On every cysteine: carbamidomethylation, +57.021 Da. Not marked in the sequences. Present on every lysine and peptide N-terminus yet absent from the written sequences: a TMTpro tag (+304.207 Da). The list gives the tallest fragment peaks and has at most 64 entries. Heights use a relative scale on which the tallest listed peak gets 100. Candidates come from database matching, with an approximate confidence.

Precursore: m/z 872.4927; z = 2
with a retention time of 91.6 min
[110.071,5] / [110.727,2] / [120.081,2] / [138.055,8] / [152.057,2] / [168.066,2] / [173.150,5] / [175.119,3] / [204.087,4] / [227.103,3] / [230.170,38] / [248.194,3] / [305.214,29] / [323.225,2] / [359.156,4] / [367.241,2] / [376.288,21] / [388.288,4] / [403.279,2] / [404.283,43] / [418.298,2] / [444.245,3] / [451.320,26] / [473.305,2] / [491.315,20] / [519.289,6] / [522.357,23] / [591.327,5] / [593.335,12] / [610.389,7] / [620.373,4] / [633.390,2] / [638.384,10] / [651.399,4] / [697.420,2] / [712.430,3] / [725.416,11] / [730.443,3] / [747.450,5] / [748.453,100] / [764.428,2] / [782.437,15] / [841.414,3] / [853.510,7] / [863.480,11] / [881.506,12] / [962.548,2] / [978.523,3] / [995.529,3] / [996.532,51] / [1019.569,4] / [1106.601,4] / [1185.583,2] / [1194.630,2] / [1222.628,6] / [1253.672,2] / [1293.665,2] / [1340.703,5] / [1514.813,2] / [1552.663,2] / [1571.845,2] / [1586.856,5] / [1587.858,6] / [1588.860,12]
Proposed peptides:
1. VSFSGVDPEAK: 99%
Elemental formula: C66[13C]14H128N14[15N]4O24; Theoretical neutral mass: 1742.9700 Da; From protein: T-box transcription factor TBX20 (TBX20, Q9UMR3); Species: Homo sapiens; Observed mass: 1742.971 Da; Order not fixed by the main ion series: none
Marked peaks: 451.32 -> y_1 +K | 522.36 -> y_2 +A | 651.40 -> y_3 +E | 748.45 -> y_4 +P | 863.48 -> y_5 +D | 962.55 -> y_6 +V | 1019.57 -> y_7 +G | 1106.60 -> y_8 +S | 1253.67 -> y_9 +F | 1340.70 -> y_10 +S | 404.28 -> b_1 +V | 491.32 -> b_2 +S | 638.38 -> b_3 +F | 725.42 -> b_4 +S | 782.44 -> b_5 +G | 881.51 -> b_6 +V | 996.53 -> b_7 +D | 1222.63 -> b_9 +PE | 1293.67 -> b_10 +A | 633.39 -> y_3-18 | 730.44 -> y_4-18 | 473.31 -> b_2-18 | 620.37 -> b_3-18 | 764.43 -> b_5-18 | 978.52 -> b_7-18 | 376.29 -> a_1 | 610.39 -> a_3 | 697.42 -> a_4 | 853.51 -> a_6 | 1194.63 -> a_9 | 227.10 -> internal PE | 359.16 -> internal SGVD | 120.08 -> imm F | 305.21 -> cleaved tag

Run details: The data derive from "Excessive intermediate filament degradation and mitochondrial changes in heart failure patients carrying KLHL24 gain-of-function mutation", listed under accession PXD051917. The biological material was derived from Homo sapiens. Protease: trypsin. Setup: Orbitrap Exploris 480, HCD.